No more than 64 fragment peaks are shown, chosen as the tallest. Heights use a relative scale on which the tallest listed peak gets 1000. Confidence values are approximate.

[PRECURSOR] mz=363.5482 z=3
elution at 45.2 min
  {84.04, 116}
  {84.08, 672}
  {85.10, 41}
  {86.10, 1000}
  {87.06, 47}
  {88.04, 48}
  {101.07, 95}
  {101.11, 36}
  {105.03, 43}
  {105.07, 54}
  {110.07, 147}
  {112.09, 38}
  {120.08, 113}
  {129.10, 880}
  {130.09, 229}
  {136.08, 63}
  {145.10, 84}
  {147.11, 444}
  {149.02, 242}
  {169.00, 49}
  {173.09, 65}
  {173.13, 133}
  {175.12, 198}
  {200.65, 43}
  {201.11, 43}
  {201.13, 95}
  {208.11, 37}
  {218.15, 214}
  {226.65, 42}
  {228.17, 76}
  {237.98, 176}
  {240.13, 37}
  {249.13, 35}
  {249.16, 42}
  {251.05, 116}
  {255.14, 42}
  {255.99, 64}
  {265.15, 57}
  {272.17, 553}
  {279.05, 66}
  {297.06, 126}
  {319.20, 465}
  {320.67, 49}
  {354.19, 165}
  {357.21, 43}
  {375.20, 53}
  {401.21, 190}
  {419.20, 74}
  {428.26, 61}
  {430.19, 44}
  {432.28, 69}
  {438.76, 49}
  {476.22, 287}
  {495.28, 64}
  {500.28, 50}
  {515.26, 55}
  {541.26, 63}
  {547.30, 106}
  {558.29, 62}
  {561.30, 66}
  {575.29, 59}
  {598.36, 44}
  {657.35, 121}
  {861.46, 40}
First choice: VKSLNDITAK [near certain]
Molecular formula: C47H85N13O16
Theoretical neutral mass: 1087.6237 Da
Precursor mass error: -0.9 ppm
Species: Homo sapiens
Fragment ions: 84.08 K-17 immonium; 86.10 L/I immonium; 87.06 N immonium; 88.04 D immonium; 101.11 K immonium; 129.10 y1-18; 130.09 y1-17; 147.11 y1; 201.13 y2-17; 218.15 y2; 228.17 b2; 265.15 y5-18^2; 319.20 y3; 320.67 b6-17^2; 430.19 int(SLND); 432.28 y4; 495.28 y9^2; 547.30 y5; 657.35 b6; 861.46 y8
Probably co-isolated: RFDGVQDPR/3 at m/z 363.85, with 175.12 y1; 272.17 y2; 419.20 b3; 476.22 b4; 515.26 y4; 575.29 b5

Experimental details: Organisms in this study: Homo sapiens and Mus musculus. The proteins underwent trypsin digestion. MS instrument: Q Exactive.